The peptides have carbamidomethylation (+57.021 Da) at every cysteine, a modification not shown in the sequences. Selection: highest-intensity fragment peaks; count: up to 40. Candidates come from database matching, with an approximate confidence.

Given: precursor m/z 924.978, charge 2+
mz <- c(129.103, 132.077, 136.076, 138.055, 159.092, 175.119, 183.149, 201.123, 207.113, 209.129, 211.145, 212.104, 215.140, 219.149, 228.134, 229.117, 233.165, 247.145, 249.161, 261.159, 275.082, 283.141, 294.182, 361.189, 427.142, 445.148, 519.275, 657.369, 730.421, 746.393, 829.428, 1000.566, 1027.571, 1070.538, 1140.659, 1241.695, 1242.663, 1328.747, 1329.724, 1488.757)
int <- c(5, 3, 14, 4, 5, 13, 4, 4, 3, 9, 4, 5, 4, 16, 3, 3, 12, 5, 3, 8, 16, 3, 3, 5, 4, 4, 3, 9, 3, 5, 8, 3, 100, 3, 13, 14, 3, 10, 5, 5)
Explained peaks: 175.119 y1, 519.275 y4, 746.393 y6, 1027.571 y9, 1140.659 y10, 1241.695 y11, 1328.747 y12, 247.145 b2, 361.189 b3, 1488.757 b14, 219.149 a2, 183.149 int LP-CO, 211.145 int LP, 215.140 int TL, 228.134 int LN, 275.082 int NC, 159.092 immonium W
Match: FVNCSTLPALNLASWR, probability 99%
Elemental formula: C83H129N23O23S
Theoretical neutral mass: 1847.9352 Da
Matched intensity: 65%
Source protein: Myeloperoxidase (MPO, P05164)
Taxon: Homo sapiens
Order not shown by the fragments: F1-V2, P8-L10, N11-L12, A13-S14

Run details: This one is from Homo sapiens. Fragmentation was carried out by HCD.